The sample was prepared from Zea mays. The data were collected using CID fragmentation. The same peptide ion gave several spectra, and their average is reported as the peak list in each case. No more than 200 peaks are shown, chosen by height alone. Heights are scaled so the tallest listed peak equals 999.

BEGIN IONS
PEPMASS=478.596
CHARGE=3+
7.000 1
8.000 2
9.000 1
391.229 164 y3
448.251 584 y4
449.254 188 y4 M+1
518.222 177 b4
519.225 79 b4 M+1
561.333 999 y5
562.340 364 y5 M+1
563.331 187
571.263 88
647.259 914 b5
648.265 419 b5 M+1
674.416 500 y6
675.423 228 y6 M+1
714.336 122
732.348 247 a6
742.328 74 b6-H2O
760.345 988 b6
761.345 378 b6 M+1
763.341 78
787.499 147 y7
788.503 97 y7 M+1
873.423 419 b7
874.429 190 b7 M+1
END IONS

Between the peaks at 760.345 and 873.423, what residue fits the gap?
It works out to 113.078, which fits leucine or isoleucine (L/I) (residue mass 113.084).

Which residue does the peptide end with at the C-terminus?
K (lysine).

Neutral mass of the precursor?
Neutral mass = 3 × (m/z − 1.00728) = 1432.766 Da.

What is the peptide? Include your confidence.
KEEMELLLGMLK [near certain, 99%]

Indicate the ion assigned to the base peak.
m/z 561.333 is y5: the last 5 residues (LGMLK), charge 1+.

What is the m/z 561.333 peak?
The peak at m/z 561.333 is assigned to y5, which represents the last 5 residues (LGMLK), charge 1+.